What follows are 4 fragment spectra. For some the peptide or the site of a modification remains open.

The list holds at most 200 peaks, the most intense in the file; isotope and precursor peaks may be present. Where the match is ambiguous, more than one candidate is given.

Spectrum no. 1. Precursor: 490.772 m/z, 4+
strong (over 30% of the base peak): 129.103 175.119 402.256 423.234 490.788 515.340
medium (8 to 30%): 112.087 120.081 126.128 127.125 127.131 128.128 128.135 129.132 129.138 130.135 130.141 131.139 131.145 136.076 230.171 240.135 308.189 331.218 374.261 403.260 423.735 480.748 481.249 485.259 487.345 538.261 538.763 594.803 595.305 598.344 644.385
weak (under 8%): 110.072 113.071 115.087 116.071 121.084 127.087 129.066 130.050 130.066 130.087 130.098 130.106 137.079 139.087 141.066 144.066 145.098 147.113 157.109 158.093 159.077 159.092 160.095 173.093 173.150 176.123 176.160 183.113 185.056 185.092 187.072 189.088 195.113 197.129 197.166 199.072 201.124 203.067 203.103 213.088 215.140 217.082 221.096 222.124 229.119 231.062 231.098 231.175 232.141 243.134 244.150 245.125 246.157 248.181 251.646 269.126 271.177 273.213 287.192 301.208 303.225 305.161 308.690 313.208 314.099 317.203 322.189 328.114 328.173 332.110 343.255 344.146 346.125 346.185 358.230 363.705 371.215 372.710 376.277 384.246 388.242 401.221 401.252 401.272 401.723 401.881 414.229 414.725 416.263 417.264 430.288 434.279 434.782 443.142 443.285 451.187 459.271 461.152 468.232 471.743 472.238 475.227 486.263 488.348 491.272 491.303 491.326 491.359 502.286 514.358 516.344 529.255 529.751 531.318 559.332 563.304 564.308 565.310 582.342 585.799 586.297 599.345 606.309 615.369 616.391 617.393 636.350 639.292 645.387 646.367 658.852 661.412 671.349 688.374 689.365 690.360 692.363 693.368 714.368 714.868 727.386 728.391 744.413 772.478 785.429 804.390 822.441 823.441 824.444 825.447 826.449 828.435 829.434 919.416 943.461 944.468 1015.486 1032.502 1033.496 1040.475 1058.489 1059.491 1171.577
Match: TAIEK(tmt)LDDTELNGRR
Certainty: confident, 99%
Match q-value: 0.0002; Protein match: Serine-arginine protein 55 (B52, P26686); Residues: 171-185
Annotated peaks: {"175.12": "y1", "423.23": "y7 2+", "128.13": "tag reporter", "538.26": "y9 2+", "127.13": "tag reporter", "331.22": "y2", "230.17": "tag ion", "594.80": "y10 2+", "130.14": "tag reporter", "480.75": "y8 2+", "126.13": "tag reporter", "130.14": "tag reporter", "129.13": "tag reporter", "598.34": "y5-NH3", "485.26": "y4-NH3", "131.14": "tag reporter", "128.14": "tag reporter", "308.19": "y5 2+", "481.25": "y8 2+ isotope", "595.31": "y10 2+ isotope", "538.76": "y9 2+ isotope", "423.74": "y7 2+ isotope", "129.14": "tag reporter", "127.13": "tag reporter", "131.15": "tag reporter", "112.09": "immonium R-NH3", "158.09": "y1-NH3", "727.39": "y6-NH3", "1058.49": "y9-NH3", "434.28": "b6-H2O 2+", "443.29": "b6 2+", "176.12": "y1 isotope", "371.22": "y3-NH3", "314.10": "internal DDT-H2O", "332.11": "internal DDT", "472.24": "y8-NH3 2+", "486.26": "y4-NH3 isotope", "772.48": "b5", "615.37": "y5", "145.10": "a2", "599.35": "y5-NH3 isotope", "344.15": "internal LDD", "502.29": "y4", "1059.49": "y9-NH3 isotope", "586.30": "y10-H2O 2+ isotope", "461.15": "internal DDTE", "828.44": "y7-NH3", "328.11": "internal DTE-H2O", "308.69": "y5 2+ isotope", "231.18": "tag ion isotope", "434.78": "b6-H2O 2+ isotope", "388.24": "y3", "313.21": "y2-H2O", "529.26": "y9-H2O 2+", "243.13": "y4-NH3 2+", "1171.58": "y10-NH3", "585.80": "y10-H2O 2+", "943.46": "y8-NH3", "372.71": "y6 2+", "414.23": "y7-H2O 2+", "471.74": "y8-H2O 2+", "346.13": "internal DTE", "944.47": "y8-NH3 isotope", "173.09": "b2", "328.17": "internal NGR", "744.41": "y6", "363.71": "y6-H2O 2+", "728.39": "y6-NH3 isotope", "251.65": "y4 2+", "157.11": "y1-H2O", "414.73": "y7-NH3 2+", "829.43": "y7-NH3 isotope"}

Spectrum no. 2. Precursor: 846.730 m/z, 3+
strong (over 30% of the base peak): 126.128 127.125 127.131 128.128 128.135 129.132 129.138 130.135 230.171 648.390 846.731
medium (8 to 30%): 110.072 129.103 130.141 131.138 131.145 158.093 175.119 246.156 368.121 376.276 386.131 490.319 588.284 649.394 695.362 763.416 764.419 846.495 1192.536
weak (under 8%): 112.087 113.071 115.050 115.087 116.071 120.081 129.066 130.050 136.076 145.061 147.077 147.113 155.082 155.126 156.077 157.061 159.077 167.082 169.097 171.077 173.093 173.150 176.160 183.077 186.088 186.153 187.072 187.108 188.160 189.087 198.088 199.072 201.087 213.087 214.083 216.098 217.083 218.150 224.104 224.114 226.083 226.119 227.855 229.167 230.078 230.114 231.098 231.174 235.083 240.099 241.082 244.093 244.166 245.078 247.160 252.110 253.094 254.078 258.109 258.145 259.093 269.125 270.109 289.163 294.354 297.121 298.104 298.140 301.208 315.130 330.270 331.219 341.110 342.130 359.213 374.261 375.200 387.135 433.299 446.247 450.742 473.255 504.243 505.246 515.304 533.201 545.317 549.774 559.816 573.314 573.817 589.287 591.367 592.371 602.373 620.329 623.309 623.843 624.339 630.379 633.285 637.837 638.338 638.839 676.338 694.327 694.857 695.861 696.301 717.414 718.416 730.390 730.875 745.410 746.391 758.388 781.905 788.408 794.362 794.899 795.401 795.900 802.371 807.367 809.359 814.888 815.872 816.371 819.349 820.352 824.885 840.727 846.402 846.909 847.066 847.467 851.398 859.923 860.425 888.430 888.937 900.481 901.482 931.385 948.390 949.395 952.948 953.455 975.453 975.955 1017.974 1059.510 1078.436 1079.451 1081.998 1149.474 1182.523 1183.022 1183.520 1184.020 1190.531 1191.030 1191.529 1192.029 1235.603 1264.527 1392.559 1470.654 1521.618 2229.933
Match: (tmt)-ENDK(tmt)AEENAEEGEEEEAR via the M+2 peak
Certainty: tentative, 55%
Close rivals: (tmt)-ENDK(tmt)AEEN(deam)AEEGEEEEAR via the M+1 peak, tentative, 45%
A deamidated peptide is hard to tell from a heavier isotope of the unmodified one.
Protein match: Without children, isoform B (woc, A8JRE3); Residues: 462-479
Annotated peaks (first sequence): {"126.13": "tag reporter", "127.13": "tag reporter", "129.13": "tag reporter", "230.17": "tag ion", "128.13": "tag reporter", "128.14": "tag reporter", "127.13": "tag reporter", "129.14": "tag reporter", "130.14": "tag reporter", "130.14": "tag reporter", "175.12": "y1", "131.14": "tag reporter", "131.15": "tag reporter", "246.16": "y2", "588.28": "b3", "158.09": "y1-NH3", "695.36": "b8 2+ isotope", "819.35": "y7", "359.21": "b1", "231.17": "tag ion isotope", "820.35": "y7 isotope", "694.86": "b8 2+", "573.31": "b6 2+", "795.40": "b10 2+ isotope", "695.86": "b8 2+ 2nd isotope", "573.82": "b6 2+ isotope", "637.84": "b7 2+", "638.34": "b7 2+ isotope", "331.22": "a1", "949.40": "y8 isotope", "633.29": "y5", "375.20": "y3", "589.29": "b3 isotope", "504.24": "y4", "795.90": "b10 2+ 2nd isotope", "505.25": "y4 isotope", "112.09": "immonium R-NH3", "948.39": "y8", "638.84": "b7 2+ 2nd isotope", "794.90": "b10 2+", "473.26": "b2", "247.16": "y2 isotope"}

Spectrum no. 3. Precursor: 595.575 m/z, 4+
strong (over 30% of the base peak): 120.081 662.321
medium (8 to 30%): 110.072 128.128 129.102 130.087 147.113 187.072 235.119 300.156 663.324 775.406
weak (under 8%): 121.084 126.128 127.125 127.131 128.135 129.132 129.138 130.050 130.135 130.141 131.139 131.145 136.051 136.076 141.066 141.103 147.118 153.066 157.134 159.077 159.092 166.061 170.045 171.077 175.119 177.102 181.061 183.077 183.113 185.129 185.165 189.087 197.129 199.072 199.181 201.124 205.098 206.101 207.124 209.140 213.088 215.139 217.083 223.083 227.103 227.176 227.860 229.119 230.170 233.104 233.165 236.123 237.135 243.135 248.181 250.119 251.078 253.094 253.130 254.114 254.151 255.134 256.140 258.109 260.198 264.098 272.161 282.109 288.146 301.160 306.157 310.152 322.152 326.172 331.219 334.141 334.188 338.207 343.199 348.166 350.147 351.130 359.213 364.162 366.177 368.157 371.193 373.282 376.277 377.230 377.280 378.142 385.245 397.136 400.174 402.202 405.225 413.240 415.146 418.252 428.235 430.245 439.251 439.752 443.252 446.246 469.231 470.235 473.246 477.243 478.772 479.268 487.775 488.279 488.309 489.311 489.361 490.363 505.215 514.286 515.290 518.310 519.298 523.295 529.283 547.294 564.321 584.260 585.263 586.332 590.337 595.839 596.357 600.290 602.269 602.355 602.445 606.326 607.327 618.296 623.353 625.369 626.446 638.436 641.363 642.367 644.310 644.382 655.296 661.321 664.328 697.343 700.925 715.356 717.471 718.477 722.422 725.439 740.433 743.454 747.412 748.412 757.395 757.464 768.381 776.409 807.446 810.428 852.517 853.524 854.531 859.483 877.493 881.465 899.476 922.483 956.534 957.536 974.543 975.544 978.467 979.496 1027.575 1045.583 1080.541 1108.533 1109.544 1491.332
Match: no reliable match

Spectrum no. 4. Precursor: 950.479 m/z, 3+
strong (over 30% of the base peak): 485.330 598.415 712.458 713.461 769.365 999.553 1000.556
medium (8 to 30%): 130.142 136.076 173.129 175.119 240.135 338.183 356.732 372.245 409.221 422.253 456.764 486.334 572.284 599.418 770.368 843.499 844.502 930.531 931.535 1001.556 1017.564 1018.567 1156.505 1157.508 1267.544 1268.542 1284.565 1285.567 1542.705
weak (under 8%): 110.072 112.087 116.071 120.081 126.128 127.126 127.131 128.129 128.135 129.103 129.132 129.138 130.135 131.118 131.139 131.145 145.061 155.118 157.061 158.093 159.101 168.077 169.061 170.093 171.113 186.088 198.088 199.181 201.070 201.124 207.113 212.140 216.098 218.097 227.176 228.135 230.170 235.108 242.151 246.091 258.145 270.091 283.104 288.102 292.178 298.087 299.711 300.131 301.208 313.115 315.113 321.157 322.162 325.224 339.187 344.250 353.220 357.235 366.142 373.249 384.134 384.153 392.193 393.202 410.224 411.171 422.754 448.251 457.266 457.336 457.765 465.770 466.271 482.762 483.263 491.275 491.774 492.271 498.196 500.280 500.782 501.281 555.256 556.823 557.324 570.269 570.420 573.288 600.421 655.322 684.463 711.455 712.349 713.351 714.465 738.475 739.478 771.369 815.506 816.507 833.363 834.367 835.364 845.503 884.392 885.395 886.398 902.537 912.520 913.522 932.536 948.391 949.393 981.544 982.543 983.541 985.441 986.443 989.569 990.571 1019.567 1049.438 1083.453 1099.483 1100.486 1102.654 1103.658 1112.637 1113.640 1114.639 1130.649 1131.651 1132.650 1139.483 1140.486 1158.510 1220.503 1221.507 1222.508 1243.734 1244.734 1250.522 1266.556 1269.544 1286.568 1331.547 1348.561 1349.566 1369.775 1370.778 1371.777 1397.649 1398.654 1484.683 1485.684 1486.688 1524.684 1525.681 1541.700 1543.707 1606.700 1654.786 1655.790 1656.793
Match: (tmt)-AAIINMSSILGSIQGNTDGGM(ox)YAYR via the M+1 peak
Certainty: confident, 99%
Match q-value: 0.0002; Protein match: LD36273p (sni, Q9W3H4); Residues: 146-170
Annotated peaks: {"712.46": "b5", "485.33": "b3", "598.42": "b4", "999.55": "b8-H2O", "713.46": "b5 isotope", "769.37": "y7-CH4SO", "1000.56": "b8-H2O isotope", "372.25": "b2", "1017.56": "b8", "175.12": "y1", "1157.51": "y11-CH4SO isotope", "1156.51": "y11-CH4SO", "770.37": "y7-CH4SO isotope", "843.50": "b6", "1018.57": "b8 isotope", "599.42": "b4 isotope", "486.33": "b3 isotope", "930.53": "b7", "1285.57": "y12-CH4SO isotope", "173.13": "internal SI-CO", "1284.57": "y12-CH4SO", "1542.71": "y15-CH4SO isotope", "136.08": "immonium Y", "1001.56": "b8-H2O 2nd isotope", "130.14": "tag reporter", "844.50": "b6 isotope", "338.18": "y2", "931.54": "b7 isotope", "409.22": "y3", "572.28": "y4", "240.14": "internal LGS-H2O", "301.21": "b1", "884.39": "y8-CH4SO", "1158.51": "y11-CH4SO 2nd isotope", "833.36": "y7", "1112.64": "b9-H2O", "131.14": "tag reporter", "228.14": "internal IN", "457.34": "a3", "1541.70": "y15-CH4SO", "714.47": "b5 2nd isotope", "1130.65": "b9", "230.17": "tag ion", "1113.64": "b9-H2O isotope", "1286.57": "y12-CH4SO 2nd isotope", "1543.71": "y15-CH4SO 2nd isotope", "912.52": "b7-H2O", "131.15": "tag reporter", "321.16": "y2-NH3", "201.12": "internal SI", "1131.65": "b9 isotope", "885.40": "y8-CH4SO isotope", "771.37": "y7-CH4SO 2nd isotope", "1019.57": "b8 2nd isotope", "1221.51": "y11 isotope", "834.37": "y7 isotope", "985.44": "y9-CH4SO", "127.13": "tag reporter", "128.13": "tag reporter", "158.09": "y1-NH3", "1099.48": "y10-CH4SO", "1220.50": "y11", "373.25": "b2 isotope", "258.15": "internal LGS", "242.15": "internal IQ", "246.09": "internal NM", "1100.49": "y10-CH4SO isotope", "913.52": "b7-H2O isotope", "989.57": "a8", "1485.68": "y14-CH4SO isotope", "1370.78": "b12-H2O isotope", "986.44": "y9-CH4SO isotope", "1398.65": "y13-CH4SO isotope", "815.51": "a6", "684.46": "a5", "1244.73": "b10 isotope", "344.25": "a2", "130.14": "tag reporter", "199.18": "internal II-CO", "186.09": "internal QG", "1243.73": "b10", "1655.79": "y16-CH4SO isotope", "171.11": "internal LG", "126.13": "tag reporter", "573.29": "y4 isotope", "1397.65": "y13-CH4SO", "932.54": "b7 2nd isotope", "845.50": "b6 2nd isotope", "948.39": "y8", "218.10": "internal NM-CO", "570.42": "a4", "129.14": "tag reporter", "1349.57": "y12 isotope", "990.57": "a8 isotope", "1114.64": "b9-H2O 2nd isotope", "555.26": "y4-NH3", "1484.68": "y14-CH4SO", "1369.78": "b12-H2O", "227.18": "internal II", "207.11": "internal YA-CO", "1656.79": "y16-CH4SO 2nd isotope", "392.19": "y3-NH3", "129.13": "tag reporter", "1132.65": "b9 2nd isotope", "1222.51": "y11 2nd isotope", "410.22": "y3 isotope", "1654.79": "y16-CH4SO", "112.09": "immonium R-NH3", "1102.65": "a9", "322.16": "y2-NH3 isotope", "600.42": "b4 2nd isotope", "128.14": "tag reporter", "949.39": "y8 isotope", "1486.69": "y14-CH4SO 2nd isotope", "145.06": "internal GS", "1103.66": "a9 isotope", "198.09": "internal NT-H2O", "902.54": "a7", "1371.78": "b12-H2O 2nd isotope", "235.11": "internal YA", "127.13": "tag reporter", "339.19": "y2 isotope", "655.32": "y5-CH4SO", "816.51": "a6 isotope", "1348.56": "y12", "216.10": "internal NT", "886.40": "y8-CH4SO 2nd isotope", "1049.44": "y9", "1331.55": "y12-NH3", "300.13": "internal QGN", "835.36": "y7 2nd isotope"}

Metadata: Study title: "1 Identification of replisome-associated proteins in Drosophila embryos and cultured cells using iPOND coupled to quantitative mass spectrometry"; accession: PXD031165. Origin (species): Drosophila melanogaster. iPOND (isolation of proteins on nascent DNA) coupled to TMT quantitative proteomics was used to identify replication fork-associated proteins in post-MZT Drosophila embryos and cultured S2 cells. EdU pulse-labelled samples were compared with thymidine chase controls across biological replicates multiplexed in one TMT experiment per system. Proteins were proteolysed with trypsin. Fragmentation was done with HCD.